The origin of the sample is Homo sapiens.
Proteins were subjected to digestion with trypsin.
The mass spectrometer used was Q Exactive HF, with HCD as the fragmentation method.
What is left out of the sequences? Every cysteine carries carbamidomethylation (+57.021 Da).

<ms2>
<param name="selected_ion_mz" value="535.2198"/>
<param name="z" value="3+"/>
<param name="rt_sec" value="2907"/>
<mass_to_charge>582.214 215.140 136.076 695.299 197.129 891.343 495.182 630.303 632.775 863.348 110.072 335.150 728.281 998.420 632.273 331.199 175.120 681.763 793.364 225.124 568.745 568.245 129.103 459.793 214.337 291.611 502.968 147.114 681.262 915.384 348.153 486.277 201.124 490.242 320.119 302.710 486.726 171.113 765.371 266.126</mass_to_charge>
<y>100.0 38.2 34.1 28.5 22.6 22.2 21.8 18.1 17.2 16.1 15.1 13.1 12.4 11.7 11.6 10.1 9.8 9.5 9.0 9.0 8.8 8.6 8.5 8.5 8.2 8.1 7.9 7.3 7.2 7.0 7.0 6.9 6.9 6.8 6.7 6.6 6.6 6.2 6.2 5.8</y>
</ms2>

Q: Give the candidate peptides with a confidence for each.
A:
* ELAGHT[+79.9663]GYLSCCR | very high

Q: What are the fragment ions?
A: y1 = 175.120, y2 = 335.150, y3 = 495.182, y4 = 582.214, y4²⁺ = 291.611, y5 = 695.299, y5²⁺ = 348.153, y7 = 915.384, y11²⁺ = 681.262, y8-H3PO4 = 998.420, y9-H3PO4²⁺ = 568.245, y11-H3PO4²⁺ = 632.273, b2-H2O = 225.124, b5-H2O = 490.242, b7-H2O = 728.281, b8-H2O = 891.343, a2 = 215.140, internal LS = 201.124, internal AGH = 266.126, imm(H) = 110.072, imm(Y) = 136.076, y9-H3PO4²⁺ iso1 = 568.745, y11-H3PO4²⁺ iso1 = 632.775, y11²⁺ iso1 = 681.763